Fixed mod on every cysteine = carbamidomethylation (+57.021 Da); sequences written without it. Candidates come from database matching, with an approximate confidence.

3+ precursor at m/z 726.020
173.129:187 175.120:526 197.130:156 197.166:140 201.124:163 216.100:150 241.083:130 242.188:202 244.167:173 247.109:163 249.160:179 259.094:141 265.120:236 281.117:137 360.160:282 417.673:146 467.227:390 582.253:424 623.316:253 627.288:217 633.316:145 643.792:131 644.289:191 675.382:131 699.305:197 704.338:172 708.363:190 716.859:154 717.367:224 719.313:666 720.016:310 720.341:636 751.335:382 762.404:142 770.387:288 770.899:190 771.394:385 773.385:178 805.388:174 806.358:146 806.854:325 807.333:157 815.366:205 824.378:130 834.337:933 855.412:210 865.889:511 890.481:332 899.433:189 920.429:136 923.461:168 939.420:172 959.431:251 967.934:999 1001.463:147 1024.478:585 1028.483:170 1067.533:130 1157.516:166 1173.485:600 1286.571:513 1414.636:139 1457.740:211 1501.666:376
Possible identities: {"KLGFTQSQID(-18.01)EIDHDYER": "60%", "KLGFTQSQIDE(-18.01)IDHDYER": "25%"}
Same sequence; the site is what is uncertain.
Protein match: Receptor-interacting serine/threonine-protein kinase 1 (RIPK1, Q13546)
Protein positions: 604-621
Organism: Homo sapiens
Measured neutral mass: 2175.038 Da
Assigned peaks (top candidate): 175.120 [y1]; 467.227 [y3]; 582.253 [y4]; 719.313 [y5]; 360.160 [y5^2]; 834.337 [y6]; 417.673 [y6^2]; 1173.485 [y9]; 1286.571 [y10]; 643.792 [y10^2]; 1414.636 [y11]; 1501.666 [y12]; 751.335 [y12^2]; 815.366 [y13^2]; 865.889 [y14^2]; 939.420 [y15^2]; 967.934 [y16^2]; 1024.478 [y17^2]; 242.188 [b2]; 675.382 [b6]; 890.481 [b8]; 1457.740 [b13]; 855.412 [b15^2]; 1001.463 [b17^2]; 699.305 [y11-NH3^2]; 806.358 [y13-H2O^2]; 806.854 [y13-NH3^2]; 959.431 [y16-NH3^2]; 720.016 [prec-H2O^3]; 720.341 [prec-NH3^3]; 216.100 [int. QS]; 644.289 [y10^2 iso1]

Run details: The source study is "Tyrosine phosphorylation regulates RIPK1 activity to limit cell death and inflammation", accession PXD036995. The analysed material came from Homo sapiens. Sample details: strain: HEK293T; material: cells; genotype: overexpression of Flag-tagged human RIPK1; treatment: anti-Flag pull-down of Flag-RIPK1; extract: anti-Flag immunoprecipitate, in-gel tryptic digest. Peptides were produced with trypsin as the protease. Mass spectrometer Orbitrap Fusion, fragmentation HCD.